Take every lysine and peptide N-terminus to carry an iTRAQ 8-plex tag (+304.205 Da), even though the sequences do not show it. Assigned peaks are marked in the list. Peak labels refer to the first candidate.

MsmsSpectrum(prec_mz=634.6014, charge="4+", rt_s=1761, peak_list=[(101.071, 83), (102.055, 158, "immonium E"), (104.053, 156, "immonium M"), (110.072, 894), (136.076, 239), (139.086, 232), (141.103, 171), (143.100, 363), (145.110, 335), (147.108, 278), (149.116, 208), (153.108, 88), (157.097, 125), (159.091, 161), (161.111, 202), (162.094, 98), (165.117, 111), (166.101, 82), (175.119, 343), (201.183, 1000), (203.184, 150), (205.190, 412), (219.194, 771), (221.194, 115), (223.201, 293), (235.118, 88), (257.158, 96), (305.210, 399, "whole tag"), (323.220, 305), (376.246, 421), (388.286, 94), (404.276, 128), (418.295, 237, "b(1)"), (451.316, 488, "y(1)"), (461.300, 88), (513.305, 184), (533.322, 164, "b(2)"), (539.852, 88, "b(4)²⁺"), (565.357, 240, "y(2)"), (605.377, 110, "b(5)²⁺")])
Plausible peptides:
* IDKLMLDMDGTENK	90%
Theoretical neutral mass: 2534.3852 Da | Error: -3.4 ppm

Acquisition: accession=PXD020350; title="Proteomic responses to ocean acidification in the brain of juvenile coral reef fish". The origin of the sample is Acanthochromis polyacanthus. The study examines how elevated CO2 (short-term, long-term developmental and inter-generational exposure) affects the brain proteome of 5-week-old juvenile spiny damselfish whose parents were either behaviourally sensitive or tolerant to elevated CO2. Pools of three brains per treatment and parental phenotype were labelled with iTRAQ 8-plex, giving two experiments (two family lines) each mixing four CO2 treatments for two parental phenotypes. Sample details: material: whole brain; time: juvenile, 5 weeks old; extract: protein, tryptic peptides, SCX fractionated; mixed channels: control and elevated CO2 (short-term, long-term, inter-generational) for sensitive and tolerant parental phenotypes. Proteolysis: trypsin. MS instrument: Q Exactive HF.